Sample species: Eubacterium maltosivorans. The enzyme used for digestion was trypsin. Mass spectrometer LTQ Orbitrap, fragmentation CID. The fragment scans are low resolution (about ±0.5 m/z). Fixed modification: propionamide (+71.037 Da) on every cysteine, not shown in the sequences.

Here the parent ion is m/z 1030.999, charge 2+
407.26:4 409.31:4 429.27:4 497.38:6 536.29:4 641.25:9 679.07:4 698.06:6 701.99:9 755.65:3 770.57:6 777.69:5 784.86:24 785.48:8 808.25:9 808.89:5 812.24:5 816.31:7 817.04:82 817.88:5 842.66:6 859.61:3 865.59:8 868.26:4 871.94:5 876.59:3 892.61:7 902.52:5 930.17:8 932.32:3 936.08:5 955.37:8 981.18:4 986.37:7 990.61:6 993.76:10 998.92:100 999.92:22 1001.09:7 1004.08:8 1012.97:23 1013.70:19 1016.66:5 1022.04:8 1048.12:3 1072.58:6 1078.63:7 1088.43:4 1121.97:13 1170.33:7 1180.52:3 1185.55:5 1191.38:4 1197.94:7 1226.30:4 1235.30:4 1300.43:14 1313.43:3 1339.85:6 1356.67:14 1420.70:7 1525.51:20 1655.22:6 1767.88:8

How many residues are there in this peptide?
18 residues long.

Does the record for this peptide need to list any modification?
Yes, it bears oxidation on M17.

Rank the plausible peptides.
ALEDPDGEWGDKIVELM(+15.99)K
Certainty: firm, 99%

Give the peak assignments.
407.26 -> y3, 429.27 -> b4, 536.29 -> y4, 641.25 -> b6, 701.99 -> y12-18^2, 817.04 -> y14^2, 859.61 -> y7-17, 876.59 -> y7, 930.17 -> y16-18^2, 1022.04 -> precursor-18^2, 1185.55 -> b11, 1313.43 -> b12, 1420.70 -> y12, 1525.51 -> b14, 1767.88 -> b16

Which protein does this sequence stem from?
Elongation factor Tu (tuf, A0A2A5TGZ6), residues 179 to 196.

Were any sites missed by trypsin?
Number missed: 1, directly after K12.